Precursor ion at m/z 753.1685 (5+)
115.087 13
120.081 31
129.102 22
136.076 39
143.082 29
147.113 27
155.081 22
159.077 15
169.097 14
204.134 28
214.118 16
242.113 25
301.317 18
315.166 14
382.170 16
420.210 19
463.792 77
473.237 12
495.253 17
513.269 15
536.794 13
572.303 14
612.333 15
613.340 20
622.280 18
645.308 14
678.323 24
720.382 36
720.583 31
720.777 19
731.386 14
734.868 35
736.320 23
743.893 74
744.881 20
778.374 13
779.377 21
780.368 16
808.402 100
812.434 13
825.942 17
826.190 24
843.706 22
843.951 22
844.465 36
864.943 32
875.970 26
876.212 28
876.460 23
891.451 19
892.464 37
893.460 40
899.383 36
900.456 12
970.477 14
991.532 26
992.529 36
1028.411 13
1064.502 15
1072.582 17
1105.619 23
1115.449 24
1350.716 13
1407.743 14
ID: AAATSAVPAPNHQPEVFCNQIFINNEWHDAVSRK
Confidence in the match: good, 90%
Other possibilities: n/a
PTMs: none | Formula: C166H249N49O50S | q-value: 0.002 | Source protein: Aldehyde dehydrogenase, mitochondrial (Aldh2, P47738) | Residues: 21-54 | Termini: one end was not made by the enzyme | Stretches of unproven order: S5-A6, P8-Q20, N24-W27, H28-R33
Interpreted peaks:
- y1, 147.113
- y7, 812.434
- y11++, 678.323
- y12++, 734.868
- y13++, 808.402
- y14++, 864.943
- b2, 143.082
- b3, 214.118
- b4, 315.166
- b6, 473.237
- b7, 572.303
- y1-H2O, 129.102
- a2, 115.087
- internal-PAPNHQ, 645.308
- imm. F, 120.081

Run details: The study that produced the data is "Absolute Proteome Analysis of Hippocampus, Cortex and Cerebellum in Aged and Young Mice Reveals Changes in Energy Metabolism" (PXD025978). The sample derives from Mus musculus. Digest: trypsin. Fragmentation was carried out by HCD, with Q Exactive HF as the instrument.